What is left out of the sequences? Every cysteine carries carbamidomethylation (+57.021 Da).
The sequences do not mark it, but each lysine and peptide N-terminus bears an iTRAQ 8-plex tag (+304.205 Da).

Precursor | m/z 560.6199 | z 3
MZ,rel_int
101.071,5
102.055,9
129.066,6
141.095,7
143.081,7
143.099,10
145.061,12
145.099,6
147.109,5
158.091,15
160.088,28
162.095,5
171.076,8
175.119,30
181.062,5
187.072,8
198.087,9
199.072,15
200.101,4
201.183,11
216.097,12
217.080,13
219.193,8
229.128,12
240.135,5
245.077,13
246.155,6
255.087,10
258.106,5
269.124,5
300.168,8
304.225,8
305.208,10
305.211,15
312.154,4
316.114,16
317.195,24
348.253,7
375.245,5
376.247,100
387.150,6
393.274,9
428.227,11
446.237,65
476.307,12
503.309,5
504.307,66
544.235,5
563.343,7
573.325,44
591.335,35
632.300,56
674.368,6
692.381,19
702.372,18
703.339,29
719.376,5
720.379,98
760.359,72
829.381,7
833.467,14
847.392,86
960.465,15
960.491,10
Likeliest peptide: AQSELSGAADEAAR
Confidence in the match: 99%
Elemental formula: C61[13C]7H114N21[15N]O27; Precursor error: -3.0 ppm; Share of listed intensity explained: 85%; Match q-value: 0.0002; Species: Mus musculus; Order taken from the database: A9-D10
Peak annotations:
immonium Q	101.071
immonium E	102.055
internal GA	129.066
internal AA	143.081
internal SG	145.061
y1-17	158.091
y1	175.119
internal AD	187.072
internal QS-18	198.087
internal SE-18	199.072
internal GAA	200.101
internal QS	216.097
internal SE	217.080
y2-17	229.128
internal DE	245.077
y2	246.155
internal AAD	258.106
y3-17	300.168
intact tag	305.211
internal ADE	316.114
y3	317.195
a1	348.253
b1	376.247
internal AADE	387.150
y4-18	428.227
y4	446.237
a2	476.307
b2	504.307
y5-17	544.235
a3	563.343
b3-18	573.325
b3	591.335
y6	632.300
b4-18	702.372
y7	703.339
b4	720.379
y8	760.359
y9-18	829.381
b5	833.467
y9	847.392
y10	960.465
b7-17	960.491

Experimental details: The specimen is from Mus musculus. Sample details: material: cultured fibroblast cells; time: 24 h treatment; medium: DMEM with 10% fetal bovine serum; mixed in run: normal NIH-3T3 and Ras-transformed NIH-3T3 cells treated with vehicle (DMSO), geldanamycin, PU-H71 or pochoxime A. Proteins were subjected to digestion with trypsin. MS/MS acquired on TripleTOF 5600.